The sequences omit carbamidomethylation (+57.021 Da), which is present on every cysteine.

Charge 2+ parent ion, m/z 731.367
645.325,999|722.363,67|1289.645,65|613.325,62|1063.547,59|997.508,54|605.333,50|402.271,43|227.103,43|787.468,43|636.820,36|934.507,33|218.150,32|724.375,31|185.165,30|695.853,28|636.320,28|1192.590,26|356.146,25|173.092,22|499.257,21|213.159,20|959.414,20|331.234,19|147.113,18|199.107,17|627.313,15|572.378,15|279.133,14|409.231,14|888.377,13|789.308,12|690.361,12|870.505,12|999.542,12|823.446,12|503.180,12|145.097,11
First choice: ATPEEM[Oxidation]SQAVALAK, confident, 99%
Molecular formula: C61H104N16O23S; Calculated mass: 1460.7181 Da; Bond coverage: 11 of 13; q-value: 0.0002; Order not shown by the fragments: S7-Q8, A9-V10
Fragment ions: 145.097 -> a2 | 147.113 -> y1 | 173.092 -> b2 | 199.107 -> TP internal | 218.150 -> y2 | 227.103 -> PE internal | 331.234 -> y3 | 356.146 -> PEE internal | 402.271 -> y4 | 503.180 -> PEEM[Oxidation] internal | 572.378 -> y6 | 613.325 -> y12-CH4SO²⁺ | 636.320 -> y12-H2O²⁺ | 636.820 -> y12-H2O²⁺ 13C | 645.325 -> y12²⁺ | 695.853 -> y13²⁺ | 722.363 -> p-H2O²⁺ | 787.468 -> y8 | 870.505 -> y9-CH4SO | 934.507 -> y9 | 999.542 -> y10-CH4SO | 1063.547 -> y10 | 1192.590 -> y11 | 1289.645 -> y12

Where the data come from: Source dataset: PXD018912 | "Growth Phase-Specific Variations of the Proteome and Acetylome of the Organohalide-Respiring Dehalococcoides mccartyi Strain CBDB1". The origin of the sample is Dehalococcoides mccartyi CBDB1. Recorded for this sample: strain: CBDB1; material: cells; medium: carbonate-buffered synthetic medium with acetate, hydrogen and 1,2,3-trichlorobenzene. Digestion of the proteins employed trypsin.